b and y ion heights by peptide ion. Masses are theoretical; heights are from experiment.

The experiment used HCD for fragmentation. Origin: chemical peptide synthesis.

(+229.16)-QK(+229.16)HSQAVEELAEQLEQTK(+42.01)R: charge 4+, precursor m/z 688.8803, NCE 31
175.119; 11 "y(1)" / 345.224; 8 "y(2)" / 380.229; 6 "b(6)+++" / 413.252; 6 "b(7)+++" / 426.776; 5 "b(3)++" / 446.272; 17 "y(3)" / 456.266; 17 "b(8)+++" / 499.280; 55 "b(9)+++" / 534.322; 5 "b(5)++" / 536.975; 29 "b(10)+++" /
560.654; 11 "b(11)+++" / 569.840; 13 "b(6)++" / 574.331; 30 "y(4)" / 603.668; 11 "b(12)+++" / 619.375; 20 "b(7)++" / 646.355; 5 "b(13)+++" / 683.896; 19 "b(8)++" / 703.373; 62 "y(5)" / 748.417; 100 "b(9)++" / 804.959; 59 "b(10)++" /
816.457; 35 "y(6)" / 840.478; 53 "b(11)++" / 904.999; 38 "b(12)++" / 944.516; 16 "y(7)" / 969.028; 10 "b(13)++" / 1073.559; 9 "y(8)"

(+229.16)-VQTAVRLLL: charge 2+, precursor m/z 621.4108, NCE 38
132.102; 6 "y(1)" / 245.186; 24 "y(2)" / 329.239; 79 "b(1)" / 358.270; 1 "y(3)" / 442.779; 100 "b(6)++" / 457.297; 27 "b(2)" / 499.321; 32 "b(7)++" / 514.371; 6 "y(4)" / 555.863; 39 "b(8)++" / 558.345; 20 "b(3)" /
629.382; 56 "b(4)" / 684.477; 8 "y(6)" / 728.450; 16 "b(5)" / 785.524; 14 "y(7)" / 913.583; 34 "y(8)"

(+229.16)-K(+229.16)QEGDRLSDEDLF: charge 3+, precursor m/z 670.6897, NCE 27
166.086; 55 "y(1)" / 279.170; 9 "y(2)" / 294.218; 9 "b(1)++" / 422.768; 18 "b(3)++" / 508.792; 36 "b(5)++" / 744.415; 18 "b(9)++" / 808.936; 9 "b(10)++" / 866.449; 100 "b(11)++" / 922.991; 45 "b(12)++"

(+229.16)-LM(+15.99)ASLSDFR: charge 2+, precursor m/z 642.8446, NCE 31
175.119; 7 "y(1)" / 322.187; 100 "y(2)" / 343.254; 8 "b(1)" / 490.290; 2 "b(2)" / 561.327; 1 "b(3)" / 648.359; 2 "b(4)" / 724.362; 2 "y(6)" / 761.443; 2 "b(5)" / 795.400; 2 "y(7)" / 848.475; 1 "b(6)" /
942.435; 2 "y(8)" / 963.502; 28 "b(7)" / 1110.570; 1 "b(8)"

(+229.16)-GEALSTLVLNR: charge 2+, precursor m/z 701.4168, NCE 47
175.119; 100 "y(1)" / 287.192; 37 "b(1)" / 289.162; 15 "y(2)" / 402.246; 17 "y(3)" / 416.234; 87 "b(2)" / 458.285; 55 "y(8)++" / 487.271; 98 "b(3)" / 493.803; 18 "y(9)++" / 501.314; 14 "y(4)" / 600.355; 66 "b(4)" /
614.398; 13 "y(5)" / 687.387; 62 "b(5)" / 788.435; 69 "b(6)" / 802.478; 9 "y(7)" / 901.519; 26 "b(7)" / 915.562; 11 "y(8)" / 986.599; 17 "y(9)" / 1115.642; 7 "y(10)" / 1227.715; 10 "b(10)"

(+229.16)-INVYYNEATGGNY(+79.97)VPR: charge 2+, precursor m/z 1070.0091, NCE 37
175.119; 18 "y(1)" / 272.172; 53 "y(2)" / 343.254; 66 "b(1)" / 371.240; 10 "y(3)" / 457.297; 100 "b(2)" / 556.366; 67 "b(3)" / 614.270; 6 "y(4)" / 719.429; 50 "b(4)" / 728.313; 4 "y(5)" / 785.334; 11 "y(6)" /
842.356; 21 "y(7)" / 882.492; 23 "b(5)" / 943.403; 15 "y(8)" / 996.535; 15 "b(6)" / 1014.440; 19 "y(9)" / 1125.578; 18 "b(7)" / 1143.483; 6 "y(10)" / 1196.615; 13 "b(8)" / 1257.526; 10 "y(11)" / 1297.663; 6 "b(9)" /
1354.684; 2 "b(10)" / 1411.706; 2 "b(11)" / 1420.589; 13 "y(12)" / 1525.748; 4 "b(12)" / 1583.653; 12 "y(13)" / 1682.721; 5 "y(14)" / 1768.778; 2 "b(13)" / 1796.764; 8 "y(15)" / 1867.847; 2 "b(14)"

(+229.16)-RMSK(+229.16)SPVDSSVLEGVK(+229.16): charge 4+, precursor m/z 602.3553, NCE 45
193.639; 1 "b(1)++" / 350.216; 2 "b(5)+++" / 376.276; 100 "y(1)" / 382.567; 3 "b(6)+++" / 415.590; 3 "b(7)+++" / 453.932; 56 "b(8)+++" / 475.344; 16 "y(2)" / 481.305; 6 "b(4)++" / 482.943; 11 "b(9)+++" / 511.953; 5 "b(10)+++" /
517.312; 4 "b(2)" / 524.820; 7 "b(5)++" / 532.366; 62 "y(3)" / 573.347; 4 "b(6)++" / 604.344; 4 "b(3)" / 622.881; 11 "b(7)++" / 661.408; 35 "y(4)" / 679.890; 8 "y(11)++" / 680.395; 87 "b(8)++" / 723.406; 4 "y(12)++" /
723.911; 19 "b(9)++" / 767.427; 17 "b(10)++" / 774.492; 12 "y(5)" / 816.961; 3 "b(11)++" / 1047.625; 2 "y(8)"

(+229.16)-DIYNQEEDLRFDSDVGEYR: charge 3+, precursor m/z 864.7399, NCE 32
175.119; 20 "y(1)" / 338.182; 40 "y(2)" / 345.197; 16 "b(1)" / 458.281; 13 "b(2)" / 467.225; 1 "y(3)" / 524.246; 4 "y(4)" / 544.238; 1 "y(9)++" / 621.345; 11 "b(3)" / 622.289; 2 "y(10)++" / 623.315; 44 "y(5)" /
678.831; 100 "y(11)++" / 735.387; 10 "b(4)" / 736.344; 9 "y(12)++" / 738.342; 2 "y(6)" / 753.375; 6 "b(10)++" / 800.866; 9 "y(13)++" / 825.374; 20 "y(7)" / 884.423; 23 "b(12)++" / 927.939; 2 "b(13)++" / 940.401; 5 "y(8)" /
985.452; 51 "b(14)++" / 986.438; 10 "y(16)++" / 992.489; 9 "b(6)" / 1034.987; 5 "b(15)++" / 1063.497; 9 "b(16)++" / 1067.969; 5 "y(17)++" / 1087.469; 11 "y(9)" / 1121.531; 5 "b(7)" / 1124.511; 11 "y(18)++" / 1128.019; 30 "b(17)++" /
1209.550; 5 "b(18)++" / 1236.558; 38 "b(8)" / 1349.642; 1 "b(9)" / 1356.654; 2 "y(11)"

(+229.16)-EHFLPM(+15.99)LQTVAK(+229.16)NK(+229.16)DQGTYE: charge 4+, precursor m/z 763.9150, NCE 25
311.124; 3 "y(2)" / 322.174; 15 "b(3)++" / 378.716; 15 "b(4)++" / 427.242; 3 "b(5)++" / 496.272; 8 "b(2)" / 500.760; 20 "b(6)++" / 557.302; 8 "b(7)++" / 597.251; 1 "y(5)" / 621.331; 8 "b(8)++" / 643.340; 15 "b(3)" /
647.354; 1 "y(13)+++" / 671.855; 3 "b(9)++" / 685.049; 1 "y(14)+++" / 756.424; 65 "b(4)" / 766.412; 100 "y(16)+++" / 770.922; 4 "y(9)++" / 781.127; 3 "b(14)+++" / 804.107; 3 "y(17)+++" / 806.441; 11 "y(10)++" / 819.469; 3 "b(15)+++" /
855.975; 7 "y(11)++" / 906.499; 16 "y(12)++" / 970.528; 12 "y(13)++" / 1027.070; 11 "y(14)++" / 1100.588; 3 "y(15)++" / 1149.114; 8 "y(16)++"